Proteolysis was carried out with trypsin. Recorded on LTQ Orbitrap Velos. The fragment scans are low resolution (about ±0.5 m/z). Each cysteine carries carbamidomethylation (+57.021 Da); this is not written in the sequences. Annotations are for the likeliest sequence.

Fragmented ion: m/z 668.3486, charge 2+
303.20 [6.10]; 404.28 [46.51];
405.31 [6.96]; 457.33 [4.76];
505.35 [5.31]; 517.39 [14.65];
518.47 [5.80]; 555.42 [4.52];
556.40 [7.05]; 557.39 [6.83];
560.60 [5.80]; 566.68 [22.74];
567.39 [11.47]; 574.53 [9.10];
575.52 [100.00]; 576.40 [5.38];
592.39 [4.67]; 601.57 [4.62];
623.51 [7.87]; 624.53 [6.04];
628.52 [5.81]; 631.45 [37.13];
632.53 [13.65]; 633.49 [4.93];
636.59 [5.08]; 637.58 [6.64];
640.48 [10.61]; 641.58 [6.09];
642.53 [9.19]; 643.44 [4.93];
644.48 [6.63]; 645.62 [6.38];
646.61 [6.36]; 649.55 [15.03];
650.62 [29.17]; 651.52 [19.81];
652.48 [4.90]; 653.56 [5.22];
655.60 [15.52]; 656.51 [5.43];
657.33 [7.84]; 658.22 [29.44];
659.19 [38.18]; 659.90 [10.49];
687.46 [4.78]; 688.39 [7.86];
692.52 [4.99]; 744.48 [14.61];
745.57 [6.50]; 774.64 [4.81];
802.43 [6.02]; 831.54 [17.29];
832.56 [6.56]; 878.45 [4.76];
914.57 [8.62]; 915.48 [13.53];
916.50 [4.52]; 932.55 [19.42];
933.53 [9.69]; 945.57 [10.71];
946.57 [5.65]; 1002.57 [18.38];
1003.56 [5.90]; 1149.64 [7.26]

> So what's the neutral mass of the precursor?
The value is 1334.683 Da, the product of (m/z − 1.00728) and 2.

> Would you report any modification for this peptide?
Modifications to report: none.

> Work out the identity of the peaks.
- y10^2, 575.52
- y3, 404.28
- precursor-H2O^2, 659.19
- y5, 631.45
- b9, 932.55
- y9, 1002.57
- y7, 831.54
- y4, 517.39
- y6, 744.48
- y5 13C, 632.53
- b9-NH3, 915.48
- y8, 945.57
- b9 13C, 933.53
- b9-H2O, 914.57
- b7-NH3, 688.39
- y10, 1149.64
- y3 13C, 405.31
- y7 13C, 832.56
- y6 13C, 745.57
- y2, 303.20
- b8-NH3, 802.43
- y9 13C, 1003.56
- y4 13C, 518.47
- y8 13C, 946.57
- b5, 505.35
- b7-H2O, 687.46
- b6, 592.39
- b9-NH3 13C, 916.50

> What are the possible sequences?
SVFGNSLNITQR
Probability: 99%

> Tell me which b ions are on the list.
b5, b6 and b9.

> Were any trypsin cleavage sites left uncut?
No, none.

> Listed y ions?
y2, y3, y4, y5, y6, y7, y8, y9 and y10.

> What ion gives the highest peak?
At m/z 575.52 the ion is y10^2, which denotes the last 10 residues (FGNSLNITQR), charge 2+.